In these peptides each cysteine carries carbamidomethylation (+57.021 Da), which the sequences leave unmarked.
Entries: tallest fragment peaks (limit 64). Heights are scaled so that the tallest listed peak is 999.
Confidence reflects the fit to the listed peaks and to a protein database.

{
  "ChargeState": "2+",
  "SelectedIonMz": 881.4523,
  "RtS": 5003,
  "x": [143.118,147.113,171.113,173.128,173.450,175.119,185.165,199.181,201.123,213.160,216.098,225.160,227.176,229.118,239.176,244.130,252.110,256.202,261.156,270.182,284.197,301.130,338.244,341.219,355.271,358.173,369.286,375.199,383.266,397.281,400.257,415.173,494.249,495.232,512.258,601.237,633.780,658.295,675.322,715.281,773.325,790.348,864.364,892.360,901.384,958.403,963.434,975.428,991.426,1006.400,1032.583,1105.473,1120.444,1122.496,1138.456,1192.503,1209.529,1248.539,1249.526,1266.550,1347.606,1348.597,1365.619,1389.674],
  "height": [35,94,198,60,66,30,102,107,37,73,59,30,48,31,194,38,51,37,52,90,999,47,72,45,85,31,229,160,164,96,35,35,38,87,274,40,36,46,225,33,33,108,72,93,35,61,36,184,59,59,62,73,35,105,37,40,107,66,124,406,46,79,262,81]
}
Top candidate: IGLIVGSFGQDYHNNK
P(correct): 99%
Mods: none
Elemental formula: C79H120N22O24
Error: +3.1 ppm
Matched intensity: 79%
Cleavages seen: 13 of 15
Protein: Peptidase S8/S53 domain-containing protein (HMPREF0397_0469, D5RB84)
Position in protein: 233-248
Taxon: Fusobacterium nucleatum
Residues whose order the peaks leave open: I1-G2, G9-Q10
Peaks accounted for: 147.113 -> y1 | 261.156 -> y2 | 375.199 -> y3 | 512.258 -> y4 | 675.322 -> y5 | 790.348 -> y6 | 975.428 -> y8 | 1122.496 -> y9 | 1209.529 -> y10 | 1266.550 -> y11 | 633.780 -> y11(2+) | 1365.619 -> y12 | 171.113 -> b2 | 284.197 -> b3 | 397.281 -> b4 | 244.130 -> y2-17 | 358.173 -> y3-17 | 494.249 -> y4-18 | 495.232 -> y4-17 | 658.295 -> y5-17 | 773.325 -> y6-17 | 901.384 -> y7-17 | 958.403 -> y8-17 | 1105.473 -> y9-17 | 1192.503 -> y10-17 | 1248.539 -> y11-18 | 1249.526 -> y11-17 | 1347.606 -> y12-18 | 1348.597 -> y12-17 | 143.118 -> a2 | 256.202 -> a3 | 369.286 -> a4 | 185.165 -> int(IV-28) | 199.181 -> int(LI-28) | 213.160 -> int(IV) | 227.176 -> int(LI) | 252.110 -> int(HN) | 270.182 -> int(IVG) | 301.130 -> int(YH) | 383.266 -> int(GLIV) | 415.173 -> int(YHN)

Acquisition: The specimen is from Fusobacterium nucleatum subsp. nucleatum ATCC 23726. Cleaved with trypsin. Note that the data were acquired on Orbitrap Fusion with HCD fragmentation.